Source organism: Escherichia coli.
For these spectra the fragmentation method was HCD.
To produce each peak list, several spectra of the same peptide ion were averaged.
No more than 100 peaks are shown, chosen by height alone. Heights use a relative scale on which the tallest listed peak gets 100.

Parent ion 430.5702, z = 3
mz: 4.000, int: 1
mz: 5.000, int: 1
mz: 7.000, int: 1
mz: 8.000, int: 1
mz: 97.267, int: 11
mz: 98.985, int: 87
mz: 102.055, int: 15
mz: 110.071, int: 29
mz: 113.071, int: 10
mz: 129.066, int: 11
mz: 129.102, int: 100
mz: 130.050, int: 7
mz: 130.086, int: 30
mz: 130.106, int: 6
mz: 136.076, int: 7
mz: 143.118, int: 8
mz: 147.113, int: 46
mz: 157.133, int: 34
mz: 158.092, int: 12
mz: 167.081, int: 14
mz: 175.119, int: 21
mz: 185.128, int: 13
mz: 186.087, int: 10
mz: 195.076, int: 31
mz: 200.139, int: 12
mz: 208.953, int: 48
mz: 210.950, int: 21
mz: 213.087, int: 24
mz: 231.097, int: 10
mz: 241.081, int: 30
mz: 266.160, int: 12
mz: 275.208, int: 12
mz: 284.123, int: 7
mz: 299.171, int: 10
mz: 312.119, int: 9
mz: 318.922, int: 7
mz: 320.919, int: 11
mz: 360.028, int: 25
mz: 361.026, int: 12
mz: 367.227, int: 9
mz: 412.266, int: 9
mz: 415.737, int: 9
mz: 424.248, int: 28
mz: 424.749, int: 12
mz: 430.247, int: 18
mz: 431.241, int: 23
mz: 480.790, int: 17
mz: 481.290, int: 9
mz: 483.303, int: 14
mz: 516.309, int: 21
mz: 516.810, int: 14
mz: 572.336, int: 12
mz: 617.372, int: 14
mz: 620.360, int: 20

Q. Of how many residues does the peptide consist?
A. It has 11 residues.

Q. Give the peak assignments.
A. 147.113 y1 | 275.208 y2 | 412.266 y3 | 483.303 y4 | 620.360 y5 | 367.227 y6++ | 424.248 y7++ | 480.790 y8++ | 516.309 y9++ | 129.102 y1-H2O | 130.086 y1-NH3 | 415.737 y7-NH3++ | 241.081 b2-H2O | 312.119 b3-H2O | 102.055 a1 | 231.097 a2 | 299.171 int(ALN) | 110.071 H immonium | 130.106 y1-H2O isotope | 424.749 y7++ isotope | 481.290 y8++ isotope | 516.810 y9++ isotope

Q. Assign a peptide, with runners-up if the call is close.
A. {"EEALNLHAHKK": "99%"}

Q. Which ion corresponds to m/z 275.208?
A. Ion y2 is the peak at m/z 275.208: the last 2 residues (KK), charge 1+.

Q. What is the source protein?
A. HTH-type transcriptional regulator GadX (gadX, P37639), residues 68 to 78.

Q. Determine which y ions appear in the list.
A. y1, y2, y3, y4, y5, y6, y7, y8 and y9.